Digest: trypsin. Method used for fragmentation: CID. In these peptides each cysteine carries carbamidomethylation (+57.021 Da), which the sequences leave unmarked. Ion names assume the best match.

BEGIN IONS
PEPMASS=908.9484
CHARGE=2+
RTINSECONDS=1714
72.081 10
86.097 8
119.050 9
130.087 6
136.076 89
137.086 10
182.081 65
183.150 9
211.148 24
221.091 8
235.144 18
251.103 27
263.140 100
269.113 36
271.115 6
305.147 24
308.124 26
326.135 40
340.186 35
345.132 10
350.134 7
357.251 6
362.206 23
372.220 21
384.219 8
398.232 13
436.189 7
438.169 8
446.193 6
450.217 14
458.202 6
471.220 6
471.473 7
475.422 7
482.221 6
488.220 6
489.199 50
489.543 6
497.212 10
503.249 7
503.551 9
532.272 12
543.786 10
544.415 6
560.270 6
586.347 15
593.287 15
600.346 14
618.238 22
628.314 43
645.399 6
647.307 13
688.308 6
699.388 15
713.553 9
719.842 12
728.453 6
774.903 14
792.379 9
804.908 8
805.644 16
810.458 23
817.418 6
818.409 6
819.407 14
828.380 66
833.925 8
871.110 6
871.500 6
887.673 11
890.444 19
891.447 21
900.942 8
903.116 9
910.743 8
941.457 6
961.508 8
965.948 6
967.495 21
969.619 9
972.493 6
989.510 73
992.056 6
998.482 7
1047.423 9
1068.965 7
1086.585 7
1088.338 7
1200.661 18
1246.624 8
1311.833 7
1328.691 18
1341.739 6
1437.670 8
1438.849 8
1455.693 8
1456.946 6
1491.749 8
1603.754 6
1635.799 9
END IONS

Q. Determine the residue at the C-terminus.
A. Tyrosine, i.e. Y.

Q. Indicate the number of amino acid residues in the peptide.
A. The peptide has 16 residues.

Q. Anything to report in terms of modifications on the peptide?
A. No.

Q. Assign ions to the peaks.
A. 72.081 immonium V; 86.097 immonium L/I; 136.076 immonium Y; 182.081 y1; 221.091 int(YG); 235.144 a2; 251.103 y2-H2O; 263.140 b2; 269.113 y2; 308.124 y3-H2O; 326.135 y3; 340.186 int(PLE); 350.134 int(EYG); 362.206 b3; 489.199 y4; 503.249 int(PLEY); 560.270 int(PLEYG); 618.238 y5; 628.314 int(PSCLGL); 647.307 int(PLEYGS); 688.308 b6-H2O; 819.407 b7; 828.380 y7; 941.457 y8; 989.510 b9; 998.482 y9; 1086.585 b10; 1328.691 b12; 1437.670 y13-H2O; 1455.693 y13; 1491.749 b13; 1635.799 b15

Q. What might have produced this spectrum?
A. YVVPSCLGLPLEYGSY 0.99